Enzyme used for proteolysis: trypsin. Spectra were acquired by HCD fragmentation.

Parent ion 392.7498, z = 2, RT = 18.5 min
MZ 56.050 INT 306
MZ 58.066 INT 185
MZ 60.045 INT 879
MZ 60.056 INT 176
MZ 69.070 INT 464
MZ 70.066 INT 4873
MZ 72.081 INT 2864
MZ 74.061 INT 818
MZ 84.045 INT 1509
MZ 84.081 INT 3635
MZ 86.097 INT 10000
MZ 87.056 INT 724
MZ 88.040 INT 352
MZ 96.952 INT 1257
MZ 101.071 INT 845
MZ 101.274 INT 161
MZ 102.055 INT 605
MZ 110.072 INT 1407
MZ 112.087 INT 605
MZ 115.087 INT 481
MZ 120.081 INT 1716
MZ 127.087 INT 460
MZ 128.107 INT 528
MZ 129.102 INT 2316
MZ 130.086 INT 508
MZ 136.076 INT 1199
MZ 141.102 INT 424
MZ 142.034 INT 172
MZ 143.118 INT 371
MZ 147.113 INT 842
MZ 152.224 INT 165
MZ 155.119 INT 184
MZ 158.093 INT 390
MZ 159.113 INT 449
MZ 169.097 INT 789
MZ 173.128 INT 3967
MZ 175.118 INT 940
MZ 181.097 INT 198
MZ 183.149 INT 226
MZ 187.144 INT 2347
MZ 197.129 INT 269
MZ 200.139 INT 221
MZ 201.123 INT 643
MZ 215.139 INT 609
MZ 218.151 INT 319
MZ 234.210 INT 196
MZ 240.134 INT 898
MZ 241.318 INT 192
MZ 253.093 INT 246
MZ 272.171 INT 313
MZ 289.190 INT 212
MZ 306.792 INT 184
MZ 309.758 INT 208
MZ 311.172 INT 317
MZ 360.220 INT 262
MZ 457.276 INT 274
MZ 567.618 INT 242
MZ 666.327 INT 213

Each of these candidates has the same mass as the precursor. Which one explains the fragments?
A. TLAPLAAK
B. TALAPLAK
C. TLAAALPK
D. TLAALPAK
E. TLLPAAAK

Selected: E, TLLPAAAK.

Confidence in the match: confident, 99%
Matched peaks: 86.097 immonium L/I | 70.066 immonium P | 84.081 immonium K-NH3 | 187.144 a2 | 129.102 y1-H2O | 240.134 PAA internal | 147.113 y1 | 74.061 a1 | 201.123 y2-NH3 | 215.139 b2 | 130.086 y1-NH3 | 218.151 y2 | 311.172 PAAA internal | 457.276 y5 | 197.129 b2-H2O | 360.220 y4 | 200.139 y2-H2O | 289.190 y3